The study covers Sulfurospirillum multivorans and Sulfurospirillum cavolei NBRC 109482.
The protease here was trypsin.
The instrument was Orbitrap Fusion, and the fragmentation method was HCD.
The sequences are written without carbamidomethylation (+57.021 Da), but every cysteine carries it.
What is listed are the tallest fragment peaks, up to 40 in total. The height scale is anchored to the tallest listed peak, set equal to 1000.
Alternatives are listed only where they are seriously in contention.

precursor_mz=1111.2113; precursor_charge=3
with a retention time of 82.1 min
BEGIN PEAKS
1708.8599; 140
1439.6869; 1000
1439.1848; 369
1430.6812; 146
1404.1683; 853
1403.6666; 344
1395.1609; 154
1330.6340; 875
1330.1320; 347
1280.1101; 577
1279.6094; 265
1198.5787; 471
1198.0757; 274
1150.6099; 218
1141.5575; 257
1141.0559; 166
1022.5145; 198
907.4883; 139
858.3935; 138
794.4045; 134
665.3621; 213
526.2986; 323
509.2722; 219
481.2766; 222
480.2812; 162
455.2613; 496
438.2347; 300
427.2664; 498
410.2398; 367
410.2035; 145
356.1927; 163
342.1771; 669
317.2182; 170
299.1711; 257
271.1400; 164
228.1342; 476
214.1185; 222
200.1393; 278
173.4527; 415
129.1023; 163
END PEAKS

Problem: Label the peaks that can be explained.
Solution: [(1439.69, "y25++ isotope"), (1330.63, "y23++ isotope"), (1404.17, "y24++ isotope"), (342.18, "b4"), (1280.11, "y22++ isotope"), (427.27, "a5"), (455.26, "b5"), (228.13, "b3"), (1198.58, "y21++ isotope"), (1439.18, "y25++"), (1330.13, "y23++"), (1403.67, "y24++"), (526.30, "b6"), (438.23, "b5-NH3"), (200.14, "a3"), (1198.08, "y21++"), (1279.61, "y22++"), (299.17, "int NIA"), (1141.56, "y20++ isotope"), (214.12, "int VN"), (509.27, "b6-NH3"), (1150.61, "y10"), (665.36, "y6"), (1022.51, "y9"), (317.22, "y3"), (1141.06, "y20++"), (271.14, "int GVN"), (129.10, "y1-H2O"), (480.28, "y4"), (1395.16, "y24-NH3++"), (1430.68, "y25-NH3++"), (1708.86, "y15"), (907.49, "y8"), (794.40, "y7")]

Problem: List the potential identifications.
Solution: AGVNIAFTYNSNEEIAMEQVKDLEANYGIK
Match confidence: confident, 99%

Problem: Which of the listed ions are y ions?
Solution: y3, y4, y6, y7, y8, y9, y10, y15, y20, y21, y22, y23, y24 and y25.

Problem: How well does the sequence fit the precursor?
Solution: The deviation from the calculated m/z of 1111.2099 is +1.3 ppm.

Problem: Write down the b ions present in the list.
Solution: b3, b4, b5 and b6.

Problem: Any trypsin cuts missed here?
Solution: Number missed: 1, directly after K21.